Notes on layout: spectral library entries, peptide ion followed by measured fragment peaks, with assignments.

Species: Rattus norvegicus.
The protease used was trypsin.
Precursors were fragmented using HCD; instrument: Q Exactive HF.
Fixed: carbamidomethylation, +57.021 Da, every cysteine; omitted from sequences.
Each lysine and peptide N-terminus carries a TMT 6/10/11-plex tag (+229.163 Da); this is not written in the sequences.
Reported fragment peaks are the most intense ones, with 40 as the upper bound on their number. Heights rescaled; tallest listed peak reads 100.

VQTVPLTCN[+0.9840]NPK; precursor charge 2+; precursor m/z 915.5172
101.721=9.6% / 101.777=8.7% / 204.088=3.7% / 230.171=35.1% cleaved tag / 301.244=11.9% a1
329.239=25.4% b1 / 376.275=29.7% y1 / 457.299=19.6% b2 / 473.329=74.2% y2 / 530.354=4.6% a3
540.341=4.5% b3-H2O / 558.345=42.4% b3 / 569.361=6.7% y3-H2O / 586.372=4.2% / 587.373=100.0% y3
613.385=6.9% / 629.420=16.2% a4 / 639.404=16.0% b4-H2O / 656.404=5.5% / 657.415=95.3% b4
702.402=8.7% y4 / 862.428=5.5% y5 / 867.556=6.4% b6 / 882.955=3.9% / 887.504=3.7%
893.505=5.6% / 906.503=9.2% precursor-H2O^2 / 907.004=16.6% precursor-NH3^2 / 963.483=8.7% y6 / 968.602=6.0% b7
1128.627=4.5% b8 / 1173.615=64.3% y8 / 1243.658=41.8% b9 / 1272.671=5.0% y9 / 1357.702=14.1% b10
1373.746=5.9% y10 / 1484.770=4.1% y11-NH3 / 1501.788=6.7% y11 / 1671.884=4.6% / 1672.897=9.4%
Probability correct: 0.99

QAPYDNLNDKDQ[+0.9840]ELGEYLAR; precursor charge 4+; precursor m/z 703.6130
102.055=14.5% imm. E / 120.081=100.0% / 136.076=16.8% imm. Y / 175.120=27.7% y1 / 230.171=28.9% cleaved tag
267.149=65.3% / 298.141=18.1% / 304.690=14.5% / 358.229=23.3% b1 / 376.152=15.7% int PYD
376.276=57.6% / 429.267=93.6% b2 / 489.362=19.9% / 522.305=27.7% y4 / 536.308=46.0%
607.344=52.6% / 608.371=36.3% / 618.403=16.9% / 651.362=16.2% / 685.416=27.2%
689.380=35.3% b4 / 708.370=70.9% y6 / 721.457=22.1% / 733.430=31.2% / 735.405=36.1%
738.417=25.7% / 767.940=35.5% / 776.415=21.1% y11^2 / 804.411=34.1% b5 / 821.450=30.3% y7
824.478=15.3% / 829.467=16.2% / 833.931=19.8% y12^2 / 867.459=20.5% / 890.952=56.2% y13^2
918.456=49.9% b6 / 928.534=23.4% / 996.000=14.9% b13^2 / 996.499=38.2% / 1111.529=64.2%
Probability correct: 0.85
Could also be: QAPYDNLN[+0.9840]DKDQELGEYLAR, probability 0.05

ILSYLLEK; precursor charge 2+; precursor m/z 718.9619
120.081=22.9% / 136.076=14.4% imm. Y / 206.076=10.2% / 230.171=70.4% cleaved tag / 303.176=8.6%
315.260=20.5% a1 / 319.161=10.1% / 343.255=42.0% b1 / 347.157=10.4% / 376.276=56.1% y1
377.286=7.9% / 414.293=7.8% / 456.340=22.8% b2 / 477.317=8.4% / 489.361=13.5%
505.319=16.8% y2 / 514.353=10.4% / 543.372=15.3% b3 / 572.369=8.7% / 578.362=8.0%
605.352=25.4% / 606.354=100.0% / 618.402=19.2% y3 / 655.425=9.6% / 658.415=9.2%
690.935=10.1% / 691.444=23.6% / 706.436=11.4% b4 / 714.475=22.1% / 725.395=7.4%
726.401=9.3% / 731.490=12.8% y4 / 819.523=15.5% b5 / 894.552=11.1% y5 / 932.609=7.6% b6
981.583=20.7% y6 / 1061.649=8.6% b7 / 1094.668=25.7% y7 / 1278.788=7.6% / 1279.792=21.5%
Probability correct: 0.95
Could also be: IISYLIEK, probability 0.05

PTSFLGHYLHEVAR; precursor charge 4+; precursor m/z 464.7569
102.055=6.7% imm. E / 110.072=75.7% imm. H / 120.081=100.0% imm. F / 136.076=8.5% imm. Y / 150.118=14.5%
167.093=12.5% int GH-CO / 175.119=20.0% y1 / 178.061=10.4% / 195.088=40.1% int GH / 230.171=14.1% cleaved tag
246.156=8.3% y2 / 306.167=10.2% y5^2 / 308.172=7.8% int LGH / 345.225=17.9% y3 / 358.151=19.6% int GHY
376.276=11.0% / 410.259=7.3% b2-H2O / 428.271=16.5% b2 / 444.243=6.1% y7^2 / 472.299=10.6%
474.267=25.4% y4 / 485.274=8.9% b7^2 / 487.309=10.6% a3 / 497.293=20.0% b3-H2O / 512.770=14.7% y8^2
515.303=60.0% b3 / 523.761=10.8% / 541.281=29.2% y9^2 / 566.802=7.8% b8^2 / 597.823=11.1% y10^2
611.327=28.9% y5 / 618.861=6.9% / 634.377=15.1% a4 / 635.389=8.2% / 644.365=10.8% b4-H2O
647.377=11.7% / 662.372=44.5% b4 / 724.412=31.9% y6 / 832.476=9.7% b6 / 887.475=42.5% y7
Probability correct: 0.99